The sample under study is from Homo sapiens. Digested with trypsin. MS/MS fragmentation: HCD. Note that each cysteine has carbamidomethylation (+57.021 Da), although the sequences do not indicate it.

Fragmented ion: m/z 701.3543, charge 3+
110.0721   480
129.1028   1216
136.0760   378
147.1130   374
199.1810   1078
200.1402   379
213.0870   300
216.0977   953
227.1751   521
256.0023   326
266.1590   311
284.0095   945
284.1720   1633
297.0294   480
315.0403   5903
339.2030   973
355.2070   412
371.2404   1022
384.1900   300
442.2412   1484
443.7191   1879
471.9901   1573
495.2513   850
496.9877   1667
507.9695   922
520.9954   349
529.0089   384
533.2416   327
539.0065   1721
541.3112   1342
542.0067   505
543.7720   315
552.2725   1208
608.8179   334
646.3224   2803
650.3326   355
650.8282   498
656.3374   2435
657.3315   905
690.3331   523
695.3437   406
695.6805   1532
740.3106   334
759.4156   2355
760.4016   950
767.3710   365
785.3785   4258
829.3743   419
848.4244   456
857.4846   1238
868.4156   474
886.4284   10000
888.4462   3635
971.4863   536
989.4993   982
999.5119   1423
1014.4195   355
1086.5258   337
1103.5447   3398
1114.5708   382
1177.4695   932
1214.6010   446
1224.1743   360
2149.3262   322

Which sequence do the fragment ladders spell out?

Precursor at m/z 701.3543 and 3+, hence neutral mass 2101.041 Da.

Stepping through the y ions from the C-terminus, beginning from water plus a proton (19.018):
y1 147.1130: +128.0952 = K
y2 284.1720: +137.0590 = H
y3 355.2070: +71.0350 = A
y4 442.2412: +87.0342 = S
y5 541.3112: +99.0700 = V
y6 656.3374: +115.0262 = D
y7 785.3785: +129.0411 = E
y8 886.4284: +101.0499 = T
y9 999.5119: +113.0835 = L/I
y11 1214.6010: +215.0891 = possibly N + T, or Q + S (order not shown)
From the final y ion to the whole peptide (MH+): 887.45 = a gap that this step does not resolve

For the b series, read from the N-terminus and start from a proton (1.007):
b 533.2416: +532.2343 = a gap that this step does not resolve
b 646.3224: +113.0808 = L/I
b 759.4156: +113.0932 = L/I
b 888.4462: +129.0306 = E
b 989.4993: +101.0531 = T
b 1103.5447: +114.0454 = N

Together the steps give [532.2343]LLETNLTEDVSAHK, with each open stretch written as its mass. L is written for L/I.

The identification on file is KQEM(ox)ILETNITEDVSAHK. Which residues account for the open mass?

532.2343 Da is KQEM(ox), whose residues add up to 532.232.
Its calculated mass is 2101.036 Da, and the precursor gives 2101.041.

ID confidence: 0.99
Fragment ions: 147.1130 y1; 284.1720 y2; 355.2070 y3; 442.2412 y4; 541.3112 y5; 656.3374 y6; 785.3785 y7; 886.4284 y8; 443.7191 y8(2+); 999.5119 y9; 1214.6010 y11; 533.2416 b4; 646.3224 b5; 759.4156 b6; 888.4462 b7; 989.4993 b8; 495.2513 b8(2+); 1103.5447 b9; 552.2725 b9(2+); 608.8179 b10(2+); 129.1028 y1-H2O; 266.1590 y2-H2O; 767.3710 y7-H2O; 384.1900 y7-H2O(2+); 868.4156 y8-H2O; 971.4863 b8-H2O; 1086.5258 b9-NH3; 650.3326 b11-H2O(2+); 650.8282 b11-NH3(2+); 695.3437 p-H2O(3+); 695.6805 p-NH3(3+); 199.1810 internal IL-CO; 216.0977 internal TN; 227.1751 internal IL; 110.0721 imm(H)